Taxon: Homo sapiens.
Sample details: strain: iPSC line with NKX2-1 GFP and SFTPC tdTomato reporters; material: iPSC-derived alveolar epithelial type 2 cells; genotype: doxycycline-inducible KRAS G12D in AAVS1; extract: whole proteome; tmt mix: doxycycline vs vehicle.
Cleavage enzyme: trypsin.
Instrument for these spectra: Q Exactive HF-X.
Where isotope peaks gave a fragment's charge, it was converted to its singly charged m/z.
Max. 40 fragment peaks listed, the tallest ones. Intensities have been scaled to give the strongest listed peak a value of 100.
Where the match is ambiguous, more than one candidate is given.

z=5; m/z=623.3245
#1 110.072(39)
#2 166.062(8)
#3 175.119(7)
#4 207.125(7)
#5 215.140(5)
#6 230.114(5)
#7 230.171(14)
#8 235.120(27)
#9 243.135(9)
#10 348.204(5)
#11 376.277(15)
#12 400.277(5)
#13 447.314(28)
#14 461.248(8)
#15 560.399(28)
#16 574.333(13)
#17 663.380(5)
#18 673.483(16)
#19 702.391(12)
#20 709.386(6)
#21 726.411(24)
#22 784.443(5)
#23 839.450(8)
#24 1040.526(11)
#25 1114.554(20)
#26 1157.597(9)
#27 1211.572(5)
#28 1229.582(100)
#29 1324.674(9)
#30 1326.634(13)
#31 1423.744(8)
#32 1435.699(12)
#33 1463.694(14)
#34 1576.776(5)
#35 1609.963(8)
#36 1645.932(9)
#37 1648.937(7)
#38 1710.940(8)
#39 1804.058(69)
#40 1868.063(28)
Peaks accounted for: b8 1229.582, imm. H 110.072, internal PH 235.120, b4 726.411, b7 1114.554, b10 1463.694, intact tag 230.171, b9 1326.634, y5 574.333, a10 1435.699, y6 702.391, y9 1040.526, y12 1324.674, y7 839.450, y13 1423.744, y4 461.248, internal PH-CO 207.125, y1 175.119, b4-NH3 709.386, internal LT 215.140, internal PHL 348.204, b11 1576.776, b8-H2O 1211.572, internal TQ 230.114
Interpretation: [TMT6plex]-RPQDIC[Carbamidomethyl]DDPHLIVGNISNHQLTQGR
Estimated confidence: near certain
Also possible: -
Mods: a TMT 6/10/11-plex tag on the N-terminus and carbamidomethylation on C6
Calculated monoisotopic mass: 3111.5835 Da
Precursor mass error: +0.8 ppm
Backbone bonds with an ion: 14 of 24
Order not shown by the fragments: R1-D4, I5-D7, G14-I16, S17-N18, T22-G24